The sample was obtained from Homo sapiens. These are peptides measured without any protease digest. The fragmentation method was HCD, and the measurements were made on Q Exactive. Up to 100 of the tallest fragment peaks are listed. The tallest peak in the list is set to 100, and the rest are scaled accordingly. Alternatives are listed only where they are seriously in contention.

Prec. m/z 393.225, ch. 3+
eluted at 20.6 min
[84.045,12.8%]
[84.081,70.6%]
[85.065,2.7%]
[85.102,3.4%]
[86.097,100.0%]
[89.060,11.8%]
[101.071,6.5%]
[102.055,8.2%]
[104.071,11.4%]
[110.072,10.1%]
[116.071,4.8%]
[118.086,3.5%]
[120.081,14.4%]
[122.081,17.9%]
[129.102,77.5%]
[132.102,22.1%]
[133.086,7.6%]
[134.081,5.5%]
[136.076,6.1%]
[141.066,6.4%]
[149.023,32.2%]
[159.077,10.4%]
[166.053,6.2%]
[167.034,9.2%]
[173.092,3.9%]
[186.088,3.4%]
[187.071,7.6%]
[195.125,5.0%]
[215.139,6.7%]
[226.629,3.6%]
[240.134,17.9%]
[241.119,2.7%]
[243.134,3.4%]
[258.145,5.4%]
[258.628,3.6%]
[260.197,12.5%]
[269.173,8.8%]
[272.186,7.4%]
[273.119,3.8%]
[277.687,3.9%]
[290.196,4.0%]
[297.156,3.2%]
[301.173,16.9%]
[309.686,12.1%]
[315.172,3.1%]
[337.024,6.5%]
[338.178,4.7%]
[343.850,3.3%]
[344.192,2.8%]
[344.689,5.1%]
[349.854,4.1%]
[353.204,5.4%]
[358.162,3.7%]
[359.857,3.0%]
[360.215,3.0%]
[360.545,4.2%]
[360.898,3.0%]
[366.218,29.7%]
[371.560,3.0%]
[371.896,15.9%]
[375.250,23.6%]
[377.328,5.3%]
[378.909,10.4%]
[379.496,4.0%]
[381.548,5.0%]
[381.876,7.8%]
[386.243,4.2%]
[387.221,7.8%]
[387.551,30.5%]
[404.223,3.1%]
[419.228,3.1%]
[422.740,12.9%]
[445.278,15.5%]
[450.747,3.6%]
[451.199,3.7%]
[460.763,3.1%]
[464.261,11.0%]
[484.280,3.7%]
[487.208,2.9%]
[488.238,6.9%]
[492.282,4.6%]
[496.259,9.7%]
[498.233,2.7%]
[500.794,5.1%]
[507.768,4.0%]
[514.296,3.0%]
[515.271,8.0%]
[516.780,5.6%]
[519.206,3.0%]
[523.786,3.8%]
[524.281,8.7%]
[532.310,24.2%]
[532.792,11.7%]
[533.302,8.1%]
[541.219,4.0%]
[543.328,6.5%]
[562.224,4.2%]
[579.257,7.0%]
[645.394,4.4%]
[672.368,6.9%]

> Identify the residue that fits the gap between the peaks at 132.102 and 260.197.
Here the gap is 128.095, a match for lysine (K) with its residue mass of 128.095.

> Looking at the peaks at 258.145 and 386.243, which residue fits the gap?
The distance between the peaks is 128.098, which fits the residue mass of lysine (K), 128.095.

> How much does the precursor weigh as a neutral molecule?
Neutral mass = 3 × (m/z − 1.00728) = 1176.653 Da.

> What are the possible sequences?
KEKM[+15.9949]ISGQKL
Confidence: secure
Runners-up: -

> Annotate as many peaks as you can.
132.10  y1
260.20  y2
445.28  y4
532.31  y5
645.39  y6
460.76  y8²⁺
258.15  b2
386.24  b3
523.79  b9²⁺
514.30  y5-H2O
240.13  b2-H2O
241.12  b2-NH3
258.63  b4-NH3²⁺
315.17  b5-NH3²⁺
387.22  prec-H2O³⁺
387.55  prec-NH3³⁺
273.12  int SGQ
84.05  immonium E-H2O
84.08  immonium K-NH3
86.10  immonium L/I
101.07  immonium Q
102.06  immonium E

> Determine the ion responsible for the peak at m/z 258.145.
The ion b2 gives the peak at m/z 258.145; it corresponds to the first 2 residues (KE), charge 1+.

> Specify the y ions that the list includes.
y1, y2, y4, y5, y6 and y8.